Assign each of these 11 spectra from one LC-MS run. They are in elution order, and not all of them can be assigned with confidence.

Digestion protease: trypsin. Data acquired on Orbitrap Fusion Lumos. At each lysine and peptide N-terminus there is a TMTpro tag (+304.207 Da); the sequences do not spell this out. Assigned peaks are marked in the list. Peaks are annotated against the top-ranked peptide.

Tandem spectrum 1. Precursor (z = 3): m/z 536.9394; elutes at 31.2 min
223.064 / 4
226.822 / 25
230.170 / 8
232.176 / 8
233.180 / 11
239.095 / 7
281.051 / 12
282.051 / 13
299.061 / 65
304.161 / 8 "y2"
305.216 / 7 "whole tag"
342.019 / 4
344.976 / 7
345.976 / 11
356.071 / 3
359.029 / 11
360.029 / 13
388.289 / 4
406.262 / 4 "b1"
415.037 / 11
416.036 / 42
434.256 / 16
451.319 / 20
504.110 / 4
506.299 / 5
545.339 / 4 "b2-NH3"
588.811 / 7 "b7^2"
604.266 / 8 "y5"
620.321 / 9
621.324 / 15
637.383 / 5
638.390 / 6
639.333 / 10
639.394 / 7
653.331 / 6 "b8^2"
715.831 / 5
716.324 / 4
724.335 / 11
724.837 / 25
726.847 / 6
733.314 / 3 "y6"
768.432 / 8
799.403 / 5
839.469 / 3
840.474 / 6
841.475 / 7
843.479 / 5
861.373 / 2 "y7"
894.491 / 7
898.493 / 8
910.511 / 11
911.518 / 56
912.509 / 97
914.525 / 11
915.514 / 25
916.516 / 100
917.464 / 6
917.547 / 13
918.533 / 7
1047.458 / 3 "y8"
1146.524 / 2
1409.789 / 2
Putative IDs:
1. TRWQEGNEER, probability 90%
Molecular formula: C61[13C]7H106N20[15N]2O23
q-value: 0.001
Precursor neutral mass: 1607.796 Da
Residues whose order the peaks leave open: G6-N7, E9-R10

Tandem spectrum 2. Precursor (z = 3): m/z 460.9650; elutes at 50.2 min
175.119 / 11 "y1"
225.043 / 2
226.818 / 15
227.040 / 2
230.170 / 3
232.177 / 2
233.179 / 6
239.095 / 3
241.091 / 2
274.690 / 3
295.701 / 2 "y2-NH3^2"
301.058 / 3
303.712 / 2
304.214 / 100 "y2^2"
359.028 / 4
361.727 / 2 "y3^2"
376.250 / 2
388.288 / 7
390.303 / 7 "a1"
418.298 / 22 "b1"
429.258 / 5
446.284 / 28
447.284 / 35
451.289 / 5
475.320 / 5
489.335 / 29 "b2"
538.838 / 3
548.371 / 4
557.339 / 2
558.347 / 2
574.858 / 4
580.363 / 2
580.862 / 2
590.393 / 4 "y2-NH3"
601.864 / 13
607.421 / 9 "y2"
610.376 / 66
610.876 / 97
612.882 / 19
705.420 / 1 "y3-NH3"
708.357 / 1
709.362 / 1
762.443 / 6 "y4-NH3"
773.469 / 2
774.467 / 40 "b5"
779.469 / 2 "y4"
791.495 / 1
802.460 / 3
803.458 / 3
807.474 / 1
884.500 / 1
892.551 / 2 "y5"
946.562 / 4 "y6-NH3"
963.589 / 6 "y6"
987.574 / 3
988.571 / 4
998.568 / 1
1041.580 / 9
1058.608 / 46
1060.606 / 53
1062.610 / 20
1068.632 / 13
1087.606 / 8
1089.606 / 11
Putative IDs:
1. IALGDKR, probability 65%
2. LALGDKR, probability 35%
The I/L forms fit the peaks equally well.
Precursor neutral mass: 1379.873 Da

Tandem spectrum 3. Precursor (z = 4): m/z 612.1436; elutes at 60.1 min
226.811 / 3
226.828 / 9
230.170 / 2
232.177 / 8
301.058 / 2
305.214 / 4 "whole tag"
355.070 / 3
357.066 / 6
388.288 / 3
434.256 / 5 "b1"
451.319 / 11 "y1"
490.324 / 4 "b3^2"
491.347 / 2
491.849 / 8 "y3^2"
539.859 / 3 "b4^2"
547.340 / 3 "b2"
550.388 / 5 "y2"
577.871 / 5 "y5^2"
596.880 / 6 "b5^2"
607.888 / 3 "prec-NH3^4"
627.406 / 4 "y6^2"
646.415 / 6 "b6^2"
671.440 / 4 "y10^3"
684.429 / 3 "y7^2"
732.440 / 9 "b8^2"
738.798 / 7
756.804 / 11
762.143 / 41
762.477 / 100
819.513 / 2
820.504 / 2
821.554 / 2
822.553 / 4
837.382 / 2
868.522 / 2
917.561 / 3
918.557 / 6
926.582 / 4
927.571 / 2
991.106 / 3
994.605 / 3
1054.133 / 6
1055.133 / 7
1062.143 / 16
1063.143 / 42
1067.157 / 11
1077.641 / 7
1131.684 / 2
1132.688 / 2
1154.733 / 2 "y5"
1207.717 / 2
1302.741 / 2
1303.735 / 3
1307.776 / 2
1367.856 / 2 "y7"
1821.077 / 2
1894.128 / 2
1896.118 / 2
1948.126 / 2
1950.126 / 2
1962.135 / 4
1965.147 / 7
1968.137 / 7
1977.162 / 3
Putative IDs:
1. ELKVNVGDKVK, probability 99%
Molecular formula: C86[13C]28H197N19[15N]8O29
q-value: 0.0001
Precursor neutral mass: 2444.545 Da
Residues whose order the peaks leave open: G7-D8

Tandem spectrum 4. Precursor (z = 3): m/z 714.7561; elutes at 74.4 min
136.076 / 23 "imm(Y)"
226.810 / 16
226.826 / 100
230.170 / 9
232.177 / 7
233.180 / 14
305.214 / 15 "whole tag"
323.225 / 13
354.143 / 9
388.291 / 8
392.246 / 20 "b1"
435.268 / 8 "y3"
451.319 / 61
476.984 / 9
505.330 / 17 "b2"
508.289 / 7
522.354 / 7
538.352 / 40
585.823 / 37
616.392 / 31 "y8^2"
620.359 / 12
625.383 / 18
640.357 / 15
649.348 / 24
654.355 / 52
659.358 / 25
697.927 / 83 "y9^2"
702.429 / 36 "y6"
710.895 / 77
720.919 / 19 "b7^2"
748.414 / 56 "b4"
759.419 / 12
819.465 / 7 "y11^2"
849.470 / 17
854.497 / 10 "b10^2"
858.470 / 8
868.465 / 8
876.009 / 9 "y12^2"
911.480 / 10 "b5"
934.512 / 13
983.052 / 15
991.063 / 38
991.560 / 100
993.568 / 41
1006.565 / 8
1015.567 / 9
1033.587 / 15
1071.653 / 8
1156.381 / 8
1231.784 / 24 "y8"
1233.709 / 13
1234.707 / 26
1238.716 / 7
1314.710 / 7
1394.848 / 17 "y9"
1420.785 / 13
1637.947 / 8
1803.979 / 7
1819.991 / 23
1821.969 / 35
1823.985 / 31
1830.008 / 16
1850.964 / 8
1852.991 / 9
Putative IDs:
1. SIQDYPKPGILFR, probability 99%
Molecular formula: C88[13C]14H162N20[15N]4O25
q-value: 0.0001
Precursor neutral mass: 2141.246 Da
Residues whose order the peaks leave open: Q3-D4, P6-K7, P8-I10, L11-R13

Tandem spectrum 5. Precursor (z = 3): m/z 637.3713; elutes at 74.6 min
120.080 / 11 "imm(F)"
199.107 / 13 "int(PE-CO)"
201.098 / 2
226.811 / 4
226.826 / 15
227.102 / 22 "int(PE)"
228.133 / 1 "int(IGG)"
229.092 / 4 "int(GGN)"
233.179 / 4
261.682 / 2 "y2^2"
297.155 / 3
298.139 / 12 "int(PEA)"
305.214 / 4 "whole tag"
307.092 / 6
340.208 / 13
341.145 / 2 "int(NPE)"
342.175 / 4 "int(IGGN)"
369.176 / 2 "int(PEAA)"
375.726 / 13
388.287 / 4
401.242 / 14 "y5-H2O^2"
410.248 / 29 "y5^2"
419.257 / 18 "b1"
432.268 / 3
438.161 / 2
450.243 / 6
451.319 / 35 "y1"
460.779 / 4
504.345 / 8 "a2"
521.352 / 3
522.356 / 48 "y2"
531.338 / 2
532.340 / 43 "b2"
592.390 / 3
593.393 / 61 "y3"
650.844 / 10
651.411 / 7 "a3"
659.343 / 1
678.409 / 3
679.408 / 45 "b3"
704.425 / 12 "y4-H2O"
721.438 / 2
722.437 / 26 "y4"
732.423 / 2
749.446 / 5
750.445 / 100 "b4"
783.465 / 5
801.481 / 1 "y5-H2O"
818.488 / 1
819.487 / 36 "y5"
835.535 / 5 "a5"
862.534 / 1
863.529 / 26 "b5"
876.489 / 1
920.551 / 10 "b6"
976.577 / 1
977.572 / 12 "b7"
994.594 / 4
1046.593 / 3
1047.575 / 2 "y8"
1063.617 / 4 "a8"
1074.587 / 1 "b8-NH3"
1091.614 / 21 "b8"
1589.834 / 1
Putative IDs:
1. NIFAIGGNPEAAK, probability 99%
Molecular formula: C74[13C]14H142N18[15N]4O24
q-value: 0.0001
Precursor neutral mass: 1909.092 Da
Residues whose order the peaks leave open: none

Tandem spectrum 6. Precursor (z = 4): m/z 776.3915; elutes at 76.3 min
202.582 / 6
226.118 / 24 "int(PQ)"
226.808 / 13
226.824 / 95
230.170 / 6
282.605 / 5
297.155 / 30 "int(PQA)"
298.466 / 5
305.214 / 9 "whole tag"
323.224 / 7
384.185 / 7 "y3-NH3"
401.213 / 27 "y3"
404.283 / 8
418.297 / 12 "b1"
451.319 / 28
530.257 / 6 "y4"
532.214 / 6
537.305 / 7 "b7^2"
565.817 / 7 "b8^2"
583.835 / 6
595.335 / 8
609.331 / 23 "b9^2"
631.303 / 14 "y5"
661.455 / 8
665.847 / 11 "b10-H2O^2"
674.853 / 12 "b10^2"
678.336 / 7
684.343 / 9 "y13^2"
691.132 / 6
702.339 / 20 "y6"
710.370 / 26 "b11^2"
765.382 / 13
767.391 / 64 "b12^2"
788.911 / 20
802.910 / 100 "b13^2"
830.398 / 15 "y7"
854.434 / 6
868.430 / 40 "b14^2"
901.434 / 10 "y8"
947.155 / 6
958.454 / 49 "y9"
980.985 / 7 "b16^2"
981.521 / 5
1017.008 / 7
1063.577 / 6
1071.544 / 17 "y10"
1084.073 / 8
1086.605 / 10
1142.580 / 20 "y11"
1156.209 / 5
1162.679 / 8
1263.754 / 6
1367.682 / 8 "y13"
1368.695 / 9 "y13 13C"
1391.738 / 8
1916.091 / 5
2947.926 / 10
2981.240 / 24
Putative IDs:
1. LLGSFNHGSMANAMPQALGAQATEPER, probability 99%
Molecular formula: C126[13C]7H213N37[15N]2O42S2
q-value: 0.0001
Precursor neutral mass: 3101.537 Da
Residues whose order the peaks leave open: L2-H7, P15-Q16, P25-R27

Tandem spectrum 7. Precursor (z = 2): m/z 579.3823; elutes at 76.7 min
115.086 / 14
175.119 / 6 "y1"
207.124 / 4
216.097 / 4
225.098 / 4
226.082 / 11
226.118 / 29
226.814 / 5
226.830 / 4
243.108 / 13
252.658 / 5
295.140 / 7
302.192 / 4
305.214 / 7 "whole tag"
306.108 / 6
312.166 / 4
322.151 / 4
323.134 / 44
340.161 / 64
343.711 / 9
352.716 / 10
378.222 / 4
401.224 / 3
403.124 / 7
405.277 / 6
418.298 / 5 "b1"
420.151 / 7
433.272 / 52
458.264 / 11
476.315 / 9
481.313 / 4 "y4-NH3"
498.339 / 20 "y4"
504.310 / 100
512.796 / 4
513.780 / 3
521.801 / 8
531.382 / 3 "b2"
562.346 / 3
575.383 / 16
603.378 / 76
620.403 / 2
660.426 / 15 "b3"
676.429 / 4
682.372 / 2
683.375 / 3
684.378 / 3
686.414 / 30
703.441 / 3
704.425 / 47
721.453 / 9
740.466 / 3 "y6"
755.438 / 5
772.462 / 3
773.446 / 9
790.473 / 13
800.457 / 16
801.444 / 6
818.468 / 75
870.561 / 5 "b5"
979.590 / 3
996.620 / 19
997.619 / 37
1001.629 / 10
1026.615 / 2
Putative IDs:
1. LIEPLIR, probability 90%
Molecular formula: C48[13C]7H97N11[15N]2O13
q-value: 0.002
Precursor neutral mass: 1156.750 Da
Residues whose order the peaks leave open: P4-L5

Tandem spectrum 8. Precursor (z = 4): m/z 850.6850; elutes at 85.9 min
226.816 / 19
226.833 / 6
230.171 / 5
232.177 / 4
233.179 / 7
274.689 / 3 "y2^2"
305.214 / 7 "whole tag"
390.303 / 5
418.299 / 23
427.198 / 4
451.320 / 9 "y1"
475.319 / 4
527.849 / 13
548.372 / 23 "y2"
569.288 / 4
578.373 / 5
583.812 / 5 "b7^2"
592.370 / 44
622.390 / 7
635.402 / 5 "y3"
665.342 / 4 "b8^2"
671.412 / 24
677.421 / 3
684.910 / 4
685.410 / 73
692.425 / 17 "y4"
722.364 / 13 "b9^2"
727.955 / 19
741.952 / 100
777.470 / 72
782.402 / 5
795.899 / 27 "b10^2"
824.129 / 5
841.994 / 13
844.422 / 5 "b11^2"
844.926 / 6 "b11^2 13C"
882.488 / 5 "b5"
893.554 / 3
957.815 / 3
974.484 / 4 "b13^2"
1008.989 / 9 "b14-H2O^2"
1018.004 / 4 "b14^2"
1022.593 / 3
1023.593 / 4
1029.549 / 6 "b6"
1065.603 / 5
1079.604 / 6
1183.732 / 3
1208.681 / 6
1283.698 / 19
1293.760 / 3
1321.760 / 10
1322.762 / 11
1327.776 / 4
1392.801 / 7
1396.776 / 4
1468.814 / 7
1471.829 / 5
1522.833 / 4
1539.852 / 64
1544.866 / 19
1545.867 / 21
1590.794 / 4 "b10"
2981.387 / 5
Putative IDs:
1. TDTFLFHYNFPPYSVGETGMVGSPK, probability 99%
Molecular formula: C146[13C]14H233N31[15N]4O44S
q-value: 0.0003
Precursor neutral mass: 3398.711 Da
Residues whose order the peaks leave open: T1-L5, P12-Y13, V15-V21

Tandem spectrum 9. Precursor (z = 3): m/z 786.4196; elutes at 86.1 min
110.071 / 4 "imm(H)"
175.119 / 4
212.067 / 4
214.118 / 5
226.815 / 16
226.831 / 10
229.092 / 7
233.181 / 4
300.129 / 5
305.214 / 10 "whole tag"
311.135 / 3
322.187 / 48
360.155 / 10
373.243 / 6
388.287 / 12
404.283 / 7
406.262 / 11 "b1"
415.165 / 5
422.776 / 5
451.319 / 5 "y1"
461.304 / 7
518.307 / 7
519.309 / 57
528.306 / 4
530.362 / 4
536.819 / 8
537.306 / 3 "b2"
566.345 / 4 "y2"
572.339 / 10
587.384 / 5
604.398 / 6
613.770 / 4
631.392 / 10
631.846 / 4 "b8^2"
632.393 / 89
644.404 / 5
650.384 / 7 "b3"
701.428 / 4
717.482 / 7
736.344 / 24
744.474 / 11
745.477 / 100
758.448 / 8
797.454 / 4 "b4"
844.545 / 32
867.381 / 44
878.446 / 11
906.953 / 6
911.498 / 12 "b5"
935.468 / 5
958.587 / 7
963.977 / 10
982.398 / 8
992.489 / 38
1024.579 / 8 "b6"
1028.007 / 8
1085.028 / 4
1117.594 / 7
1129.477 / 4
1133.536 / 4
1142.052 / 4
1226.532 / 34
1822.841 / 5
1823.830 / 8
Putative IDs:
1. TMLFNIHTLDWDDK, probability 90%
Molecular formula: C95[13C]14H167N21[15N]4O30S
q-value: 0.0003
Precursor neutral mass: 2356.237 Da
Residues whose order the peaks leave open: H7-T8, L9-D12

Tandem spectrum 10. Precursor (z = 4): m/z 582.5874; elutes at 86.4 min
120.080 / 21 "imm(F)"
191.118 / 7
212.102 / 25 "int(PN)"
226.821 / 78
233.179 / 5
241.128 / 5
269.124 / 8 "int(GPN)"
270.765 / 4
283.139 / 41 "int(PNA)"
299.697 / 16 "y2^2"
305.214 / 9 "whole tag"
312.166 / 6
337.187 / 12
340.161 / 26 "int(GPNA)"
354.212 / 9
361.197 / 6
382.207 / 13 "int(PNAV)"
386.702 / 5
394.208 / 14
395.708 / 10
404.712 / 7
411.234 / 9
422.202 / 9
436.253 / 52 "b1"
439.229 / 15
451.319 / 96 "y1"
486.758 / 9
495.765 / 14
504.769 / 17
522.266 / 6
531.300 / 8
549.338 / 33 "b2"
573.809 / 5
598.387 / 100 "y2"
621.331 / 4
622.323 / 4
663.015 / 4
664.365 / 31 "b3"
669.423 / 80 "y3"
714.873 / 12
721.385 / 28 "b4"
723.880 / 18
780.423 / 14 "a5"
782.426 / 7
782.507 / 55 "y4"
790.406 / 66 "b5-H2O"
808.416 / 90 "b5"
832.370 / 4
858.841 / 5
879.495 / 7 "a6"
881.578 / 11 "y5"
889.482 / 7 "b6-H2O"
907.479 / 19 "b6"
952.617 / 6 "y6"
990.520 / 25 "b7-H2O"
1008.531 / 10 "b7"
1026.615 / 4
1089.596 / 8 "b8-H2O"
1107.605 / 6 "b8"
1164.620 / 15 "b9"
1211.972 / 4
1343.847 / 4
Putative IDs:
1. MIDGSVTVGPNAVLAFK, probability 99%
Molecular formula: C93[13C]14H177N21[15N]4O29S
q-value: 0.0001
Precursor neutral mass: 2326.320 Da
Residues whose order the peaks leave open: P10-N11

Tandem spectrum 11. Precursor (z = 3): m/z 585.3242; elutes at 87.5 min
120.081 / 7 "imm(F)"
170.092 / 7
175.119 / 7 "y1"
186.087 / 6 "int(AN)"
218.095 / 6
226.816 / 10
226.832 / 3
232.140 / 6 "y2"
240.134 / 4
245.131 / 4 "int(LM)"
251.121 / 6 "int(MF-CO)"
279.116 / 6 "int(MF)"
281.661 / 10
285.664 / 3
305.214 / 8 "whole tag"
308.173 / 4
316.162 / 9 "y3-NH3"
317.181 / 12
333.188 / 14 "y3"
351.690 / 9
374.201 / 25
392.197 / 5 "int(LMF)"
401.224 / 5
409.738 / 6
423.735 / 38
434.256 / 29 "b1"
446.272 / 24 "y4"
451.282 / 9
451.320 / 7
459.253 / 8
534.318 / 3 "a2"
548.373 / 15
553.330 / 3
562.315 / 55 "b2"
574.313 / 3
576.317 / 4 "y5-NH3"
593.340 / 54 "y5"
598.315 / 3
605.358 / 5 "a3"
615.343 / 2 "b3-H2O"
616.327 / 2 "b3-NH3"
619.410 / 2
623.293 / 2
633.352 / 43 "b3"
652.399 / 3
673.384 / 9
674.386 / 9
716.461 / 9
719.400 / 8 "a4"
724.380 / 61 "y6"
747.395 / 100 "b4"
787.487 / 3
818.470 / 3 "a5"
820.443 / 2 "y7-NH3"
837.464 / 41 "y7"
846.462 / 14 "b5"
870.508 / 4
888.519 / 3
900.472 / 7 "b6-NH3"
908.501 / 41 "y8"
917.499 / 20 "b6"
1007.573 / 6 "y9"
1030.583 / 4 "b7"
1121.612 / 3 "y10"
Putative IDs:
1. EQANVALMFLTGR, probability 99%
Molecular formula: C71[13C]7H129N19[15N]2O22S
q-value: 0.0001
Precursor neutral mass: 1752.951 Da
Residues whose order the peaks leave open: none